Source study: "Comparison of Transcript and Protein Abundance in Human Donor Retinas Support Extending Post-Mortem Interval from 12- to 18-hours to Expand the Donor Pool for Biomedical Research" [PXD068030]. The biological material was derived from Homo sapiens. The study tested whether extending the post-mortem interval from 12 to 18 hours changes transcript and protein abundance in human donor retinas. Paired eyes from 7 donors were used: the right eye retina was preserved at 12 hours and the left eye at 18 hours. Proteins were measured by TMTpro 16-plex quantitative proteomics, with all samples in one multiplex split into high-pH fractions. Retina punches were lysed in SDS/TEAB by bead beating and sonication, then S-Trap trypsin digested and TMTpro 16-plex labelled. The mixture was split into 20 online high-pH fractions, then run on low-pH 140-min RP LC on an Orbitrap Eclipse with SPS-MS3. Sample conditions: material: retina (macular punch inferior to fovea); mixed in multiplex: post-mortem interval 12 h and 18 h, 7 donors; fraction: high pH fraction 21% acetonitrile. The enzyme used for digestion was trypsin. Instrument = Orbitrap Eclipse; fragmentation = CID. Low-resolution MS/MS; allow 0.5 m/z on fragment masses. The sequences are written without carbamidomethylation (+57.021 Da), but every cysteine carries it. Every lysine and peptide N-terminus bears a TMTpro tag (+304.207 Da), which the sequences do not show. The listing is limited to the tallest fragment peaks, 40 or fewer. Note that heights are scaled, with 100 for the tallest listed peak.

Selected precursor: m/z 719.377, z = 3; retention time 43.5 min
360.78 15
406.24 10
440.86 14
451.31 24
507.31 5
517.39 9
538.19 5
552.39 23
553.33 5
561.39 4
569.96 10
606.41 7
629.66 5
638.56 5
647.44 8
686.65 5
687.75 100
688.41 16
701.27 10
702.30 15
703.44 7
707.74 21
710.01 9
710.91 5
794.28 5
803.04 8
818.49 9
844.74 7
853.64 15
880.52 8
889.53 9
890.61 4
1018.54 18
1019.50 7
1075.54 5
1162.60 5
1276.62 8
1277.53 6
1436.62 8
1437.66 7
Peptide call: TPSLDAEGSNCPATK (confident, 99%)
Mods: only the fixed ones; Intensity explained: 51%; From protein: Agrin (AGRN, O00468); Organism: Homo sapiens; Order not shown by the fragments: P2-D5, P12-A13
Labelled peaks: 451.31 -> y_1; 552.39 -> y_2; 1018.54 -> b_7; 360.78 -> y_4(2+); 853.64 -> b_14(2+); 440.86 -> y_5(2+); 406.24 -> b_1; 569.96 -> y_8(2+); 710.01 -> b_11-H2O(2+); 818.49 -> b_5; 889.53 -> b_6; 1276.62 -> b_10; 1436.62 -> b_11; 803.04 -> b_13(2+); 880.52 -> y_5; 606.41 -> y_3-NH3; 1437.66 -> b_11 M+1; 1019.50 -> b_7 M+1; 1277.53 -> b_10 M+1; 538.19 -> b_8(2+); 1162.60 -> b_9; 553.33 -> y_2 M+1; 1075.54 -> b_8; 890.61 -> b_6 M+1